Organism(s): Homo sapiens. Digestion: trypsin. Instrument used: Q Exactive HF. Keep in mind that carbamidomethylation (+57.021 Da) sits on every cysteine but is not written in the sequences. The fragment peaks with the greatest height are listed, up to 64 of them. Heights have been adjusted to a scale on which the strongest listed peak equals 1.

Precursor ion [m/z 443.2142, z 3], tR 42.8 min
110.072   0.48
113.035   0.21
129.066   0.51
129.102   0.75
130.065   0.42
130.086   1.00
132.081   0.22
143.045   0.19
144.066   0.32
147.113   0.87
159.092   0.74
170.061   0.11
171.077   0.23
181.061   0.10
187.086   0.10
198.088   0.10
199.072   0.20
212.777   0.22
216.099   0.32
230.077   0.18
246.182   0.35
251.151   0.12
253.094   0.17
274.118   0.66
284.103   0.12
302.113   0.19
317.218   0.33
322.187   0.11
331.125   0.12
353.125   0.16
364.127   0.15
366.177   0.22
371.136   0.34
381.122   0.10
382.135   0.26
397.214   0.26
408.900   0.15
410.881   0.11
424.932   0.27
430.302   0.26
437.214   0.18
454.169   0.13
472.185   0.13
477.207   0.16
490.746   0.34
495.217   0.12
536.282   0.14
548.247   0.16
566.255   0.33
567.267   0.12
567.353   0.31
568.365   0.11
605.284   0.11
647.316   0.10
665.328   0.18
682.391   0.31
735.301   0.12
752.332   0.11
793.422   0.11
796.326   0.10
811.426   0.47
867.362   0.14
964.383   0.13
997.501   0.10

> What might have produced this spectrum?
TNDWEDHLAVK
Confidence: almost certain

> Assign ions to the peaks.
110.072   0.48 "H immonium"
113.035   0.21 "?"
129.066   0.51 "?"
129.102   0.75 "y1-H2O"
130.065   0.42 "?"
130.086   1.00 "y1-NH3"
132.081   0.22 "?"
143.045   0.19 "?"
144.066   0.32 "?"
147.113   0.87 "y1"
159.092   0.74 "W immonium"
170.061   0.11 "?"
171.077   0.23 "?"
181.061   0.10 "?"
187.086   0.10 "?"
198.088   0.10 "b2-H2O"
199.072   0.20 "b2-NH3"
212.777   0.22 "?"
216.099   0.32 "b2"
230.077   0.18 "int(ND)"
246.182   0.35 "y2"
251.151   0.12 "int(HL)"
253.094   0.17 "int(DH)"
274.118   0.66 "int(DW-CO)"
284.103   0.12 "?"
302.113   0.19 "int(DW)"
317.218   0.33 "y3"
322.187   0.11 "int(HLA)"
331.125   0.12 "b3"
353.125   0.16 "?"
364.127   0.15 "int(EDH-H2O)"
366.177   0.22 "int(DHL)"
371.136   0.34 "?"
381.122   0.10 "?"
382.135   0.26 "int(EDH)"
397.214   0.26 "y7-H2O++"
408.900   0.15 "?"
410.881   0.11 "?"
424.932   0.27 "?"
430.302   0.26 "y4"
437.214   0.18 "p-H2O+++"
454.169   0.13 "?"
472.185   0.13 "?"
477.207   0.16 "?"
490.746   0.34 "y8-NH3++"
495.217   0.12 "int(EDHL)"
536.282   0.14 "?"
548.247   0.16 "?"
566.255   0.33 "?"
567.267   0.12 "?"
567.353   0.31 "y5"
568.365   0.11 "?"
605.284   0.11 "y10-NH3++"
647.316   0.10 "?"
665.328   0.18 "?"
682.391   0.31 "y6"
735.301   0.12 "?"
752.332   0.11 "?"
793.422   0.11 "y7-H2O"
796.326   0.10 "?"
811.426   0.47 "y7"
867.362   0.14 "?"
964.383   0.13 "?"
997.501   0.10 "y8"

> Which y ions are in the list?
y1, y2, y3, y4, y5, y6, y7 and y8.